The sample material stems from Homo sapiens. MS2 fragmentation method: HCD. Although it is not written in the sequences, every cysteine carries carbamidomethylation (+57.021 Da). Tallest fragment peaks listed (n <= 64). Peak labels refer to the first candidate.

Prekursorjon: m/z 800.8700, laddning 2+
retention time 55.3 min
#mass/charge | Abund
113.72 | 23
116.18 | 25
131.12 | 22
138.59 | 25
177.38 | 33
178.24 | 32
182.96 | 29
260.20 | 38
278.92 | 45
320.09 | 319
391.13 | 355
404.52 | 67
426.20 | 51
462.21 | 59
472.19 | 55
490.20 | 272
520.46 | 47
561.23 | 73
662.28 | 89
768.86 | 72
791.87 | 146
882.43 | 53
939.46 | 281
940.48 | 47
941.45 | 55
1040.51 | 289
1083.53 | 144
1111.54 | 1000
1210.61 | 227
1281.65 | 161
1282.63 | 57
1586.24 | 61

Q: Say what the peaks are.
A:
m/z 260.20: y2
m/z 320.09: b3
m/z 391.13: b4
m/z 426.20: b5-CH4SO
m/z 472.19: b5-H2O
m/z 490.20: b5
m/z 561.23: b6
m/z 662.28: b7
m/z 768.86: p-CH4SO++
m/z 791.87: p-H2O++
m/z 882.43: y7
m/z 939.46: y8
m/z 1040.51: y9
m/z 1111.54: y10
m/z 1210.61: y11
m/z 1281.65: y12

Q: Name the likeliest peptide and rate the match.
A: DGM[Oxidation]AVATGSWDSFLK, probability 99%

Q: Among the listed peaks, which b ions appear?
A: b3, b4, b5, b6 and b7.

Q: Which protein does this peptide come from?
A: Guanine nucleotide-binding protein G(I)/G(S)/G(T) subunit beta-2 (GNB2, P62879), residues 323 to 337 (other genes whose proteins hold it: 2).

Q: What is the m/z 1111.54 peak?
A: Ion: y10. m/z: 1111.54. Corresponds to the last 10 residues (ATGSWDSFLK), charge 1+.